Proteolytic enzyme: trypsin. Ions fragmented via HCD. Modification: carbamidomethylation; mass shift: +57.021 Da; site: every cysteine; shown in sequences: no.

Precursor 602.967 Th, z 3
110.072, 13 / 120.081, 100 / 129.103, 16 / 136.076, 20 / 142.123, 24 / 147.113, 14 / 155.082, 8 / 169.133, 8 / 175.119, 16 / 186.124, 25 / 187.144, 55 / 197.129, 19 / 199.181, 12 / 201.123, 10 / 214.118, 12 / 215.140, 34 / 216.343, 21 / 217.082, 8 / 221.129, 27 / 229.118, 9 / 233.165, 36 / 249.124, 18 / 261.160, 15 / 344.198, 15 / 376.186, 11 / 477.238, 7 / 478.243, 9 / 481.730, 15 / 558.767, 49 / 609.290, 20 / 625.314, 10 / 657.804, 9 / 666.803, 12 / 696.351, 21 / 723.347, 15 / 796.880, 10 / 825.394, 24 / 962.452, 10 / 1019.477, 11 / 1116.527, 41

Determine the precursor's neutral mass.
First m/z − 1.00728, then × 3: 1805.879 Da.

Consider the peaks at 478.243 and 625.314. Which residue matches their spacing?
The gap is 147.071, which matches phenylalanine (F), residue mass 147.068.

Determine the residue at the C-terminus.
Arginine (R)

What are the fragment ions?
- 175.12: y1
- 478.24: y4
- 625.31: y5
- 696.35: y6
- 825.39: y7
- 962.45: y8
- 481.73: y8^2
- 1019.48: y9
- 1116.53: y10
- 558.77: y10^2
- 609.29: y11^2
- 666.80: y12^2
- 723.35: y13^2
- 796.88: y14^2
- 215.14: b2
- 657.80: y12-18^2
- 197.13: b2-18
- 344.20: b3-18
- 187.14: a2
- 155.08: int PG
- 201.12: int LD-28
- 217.08: int DT
- 221.13: int TF-28
- 229.12: int LD
- 233.17: int FL-28
- 249.12: int TF
- 261.16: int FL
- 376.19: int FLD
- 477.24: int TFLD
- 110.07: H immonium
- 120.08: F immonium

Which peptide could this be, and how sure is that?
ITFLDTPGHEAFTAMR [firm]

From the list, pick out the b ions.
b2.